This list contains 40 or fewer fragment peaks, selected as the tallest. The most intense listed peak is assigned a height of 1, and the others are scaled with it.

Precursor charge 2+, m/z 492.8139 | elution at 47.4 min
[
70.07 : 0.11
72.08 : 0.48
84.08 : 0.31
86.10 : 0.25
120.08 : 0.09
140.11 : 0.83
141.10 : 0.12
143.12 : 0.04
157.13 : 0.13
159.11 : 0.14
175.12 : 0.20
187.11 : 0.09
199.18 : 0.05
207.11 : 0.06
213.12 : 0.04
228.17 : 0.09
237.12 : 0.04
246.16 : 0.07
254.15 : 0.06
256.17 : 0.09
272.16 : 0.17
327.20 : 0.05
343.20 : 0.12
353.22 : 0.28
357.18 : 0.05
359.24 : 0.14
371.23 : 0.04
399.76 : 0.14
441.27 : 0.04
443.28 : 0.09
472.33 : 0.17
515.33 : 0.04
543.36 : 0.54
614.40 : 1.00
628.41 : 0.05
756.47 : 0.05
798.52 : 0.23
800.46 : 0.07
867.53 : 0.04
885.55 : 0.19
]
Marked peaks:
175.12: y1
246.16: y2
359.24: y3
472.33: y4
543.36: y5
614.40: y6
798.52: y7
399.76: y7²⁺
885.55: y8
443.28: y8²⁺
187.11: b2
371.23: b3
353.22: b3-H2O
213.12: b4-NH3²⁺
159.11: a2
228.17: int K[Propionyl]A-CO
254.15: int SK[Propionyl]-H2O
256.17: int K[Propionyl]A
272.16: int SK[Propionyl]
327.20: int K[Propionyl]AA
343.20: int SK[Propionyl]A
72.08: immonium V
86.10: immonium L/I
What it could be:
1. VSK[Propionyl]AAILAR | very likely
PTMs: propionylation on K3
Theoretical neutral mass: 983.6128 Da
Precursor error: +0.5 ppm
Explained intensity: 69%
Bonds covered: 8 of 8
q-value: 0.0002
Precursor neutral mass: 983.613 Da

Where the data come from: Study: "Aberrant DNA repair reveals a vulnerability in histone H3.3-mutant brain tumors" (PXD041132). organism=Homo sapiens. Conditions of this sample: strain: U2OS; material: cells (histone gel bands from total extract). Protein cleavage by trypsin. For these measurements the instrument was Q Exactive HF and fragmentation was done by HCD.